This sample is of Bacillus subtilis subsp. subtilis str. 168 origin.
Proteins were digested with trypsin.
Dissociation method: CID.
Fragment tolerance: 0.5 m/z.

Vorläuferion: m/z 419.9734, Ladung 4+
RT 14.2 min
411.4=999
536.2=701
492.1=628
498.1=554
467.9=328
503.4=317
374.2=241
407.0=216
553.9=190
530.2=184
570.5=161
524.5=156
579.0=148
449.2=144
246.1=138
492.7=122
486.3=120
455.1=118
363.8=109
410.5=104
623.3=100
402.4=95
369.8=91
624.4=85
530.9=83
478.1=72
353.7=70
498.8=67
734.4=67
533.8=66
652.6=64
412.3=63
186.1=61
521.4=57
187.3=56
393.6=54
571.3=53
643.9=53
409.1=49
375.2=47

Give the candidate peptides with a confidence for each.
ANEQKTAAKDVFQAR
Confidence: 0.99

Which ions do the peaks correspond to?
186.1 = b2, 246.1 = y2, 369.8 = y10^3, 374.2 = y3, 375.2 = y3+i, 455.1 = y12^3, 467.9 = y8^2, 498.1 = y13^3, 503.4 = y9^2, 521.4 = y4, 536.2 = y14^3, 553.9 = y10^2, 579.0 = b11^2, 652.6 = b12^2

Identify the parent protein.
Aconitate hydratase A (citB, P09339), residues 2 to 16.

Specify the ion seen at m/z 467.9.
Identity of m/z 467.9: y8^2 - the last 8 residues (AKDVFQAR), charge 2+.

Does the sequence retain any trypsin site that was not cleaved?
2, on the C-terminal side of K5 and K9.